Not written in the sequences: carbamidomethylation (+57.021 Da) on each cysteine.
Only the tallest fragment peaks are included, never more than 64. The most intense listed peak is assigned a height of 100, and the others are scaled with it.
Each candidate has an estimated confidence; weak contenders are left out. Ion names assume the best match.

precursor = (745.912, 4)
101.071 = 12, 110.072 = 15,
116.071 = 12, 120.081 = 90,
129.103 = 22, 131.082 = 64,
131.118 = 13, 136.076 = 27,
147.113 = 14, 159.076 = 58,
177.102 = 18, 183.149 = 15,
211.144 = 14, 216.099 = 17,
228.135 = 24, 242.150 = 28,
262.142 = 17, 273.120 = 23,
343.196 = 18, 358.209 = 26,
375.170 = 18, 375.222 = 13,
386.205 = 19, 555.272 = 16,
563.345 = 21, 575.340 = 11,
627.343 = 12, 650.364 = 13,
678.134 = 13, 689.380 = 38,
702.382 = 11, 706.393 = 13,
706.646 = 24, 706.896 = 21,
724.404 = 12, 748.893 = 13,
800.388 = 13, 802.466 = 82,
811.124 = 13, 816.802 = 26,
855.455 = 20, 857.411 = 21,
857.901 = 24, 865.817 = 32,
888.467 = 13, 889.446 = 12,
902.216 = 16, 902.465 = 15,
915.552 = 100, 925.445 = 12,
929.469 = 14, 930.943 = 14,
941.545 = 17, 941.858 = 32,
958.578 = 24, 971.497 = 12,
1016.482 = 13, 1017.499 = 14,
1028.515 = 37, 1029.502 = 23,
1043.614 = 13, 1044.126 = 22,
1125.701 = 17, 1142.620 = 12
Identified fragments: Imm-Q (101.07), Imm-H (110.07), Imm-F (120.08), y1-H2O (129.10), a2 (131.08), y1 (147.11), b2 (159.08), internal PL-CO (183.15), internal PL (211.14), b3 (216.10), internal IN (228.14), y2 (262.14), b4 (273.12), a5 (358.21), internal GGLM(ox) (375.17), y3 (375.22), b5 (386.21), y10^2 (563.35), y5 (575.34), y6 (689.38), y26^4 (706.39), y26^4+i (706.65), y26^4+2i (706.90), y7 (802.47), y22^3 (816.80), y23^3 (865.82), y8 (915.55), y17^2 (958.58), y19^2 (1043.61), y10 (1125.70)
First choice: SAGGLM(ox)FNTGIGQHILKNPLIINSIIDK
Confidence: 0.99
Modifications: oxidation on M6
Molecular formula: C133H222N36O39S
Theoretical neutral mass: 2979.6216 Da
Share of listed intensity explained: 61%
Species: Homo sapiens
Residues the ladder does not order: S1-A2, F7-T9, G10-I11, G12-N18, P19-L20, S24-I25

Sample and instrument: Sample species: Homo sapiens. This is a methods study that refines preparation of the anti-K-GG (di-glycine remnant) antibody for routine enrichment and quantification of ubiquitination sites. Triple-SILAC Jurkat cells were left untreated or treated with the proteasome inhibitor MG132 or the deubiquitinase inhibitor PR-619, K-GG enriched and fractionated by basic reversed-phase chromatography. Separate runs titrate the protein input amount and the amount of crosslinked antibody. Tryptic digests of Jurkat lysates; K-GG peptide immunoprecipitation with crosslinked antibody; offline basic reversed-phase fractionation (8 fractions) for SILAC samples; LC-MS/MS on Q Exactive. Recorded for this sample: strain: Jurkat; extract: K-GG peptide immunoprecipitation; method: SILAC triple labelling (light/medium/heavy), basic reversed-phase fractionation; fraction: basic reversed-phase fraction 5. Protease used: trypsin. The method of fragmentation was HCD.